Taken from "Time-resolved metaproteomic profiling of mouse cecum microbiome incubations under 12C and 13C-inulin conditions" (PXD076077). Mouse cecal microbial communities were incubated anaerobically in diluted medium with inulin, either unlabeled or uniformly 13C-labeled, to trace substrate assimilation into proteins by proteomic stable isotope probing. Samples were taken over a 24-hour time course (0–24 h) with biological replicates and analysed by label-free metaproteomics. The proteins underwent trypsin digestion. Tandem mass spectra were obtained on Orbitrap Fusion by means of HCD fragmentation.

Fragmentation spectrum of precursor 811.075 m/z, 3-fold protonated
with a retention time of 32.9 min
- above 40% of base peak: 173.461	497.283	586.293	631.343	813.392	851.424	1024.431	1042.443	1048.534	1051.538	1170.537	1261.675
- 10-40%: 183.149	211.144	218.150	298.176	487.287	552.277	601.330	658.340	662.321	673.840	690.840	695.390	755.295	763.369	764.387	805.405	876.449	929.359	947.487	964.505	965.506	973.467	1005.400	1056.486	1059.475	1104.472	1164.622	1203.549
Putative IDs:
#1 TSEANHDSSLKPLSISYNPATAK | confident, 99%
PTMs: none; Bond coverage: 12 of 22; Residues whose order the peaks leave open: T1-D7, P19-T21, A22-K23
Annotated peaks: 183.149 is internal PL-28, 211.144 is internal PL, 218.150 is y2, 298.176 is internal PLS, 487.287 is y5, 601.330 is y6, 631.343 is y12^2, 690.840 is b13^2, 695.390 is y13^2, 755.295 is b7, 764.387 is y7, 805.405 is parent-17^3, 851.424 is y8, 929.359 is b9, 947.487 is y9-17, 964.505 is y9, 965.506 is y9 iso1, 1024.431 is b10-18, 1042.443 is b10, 1048.534 is y20-18^2, 1051.538 is y10, 1164.622 is y11, 1170.537 is b11, 1261.675 is y12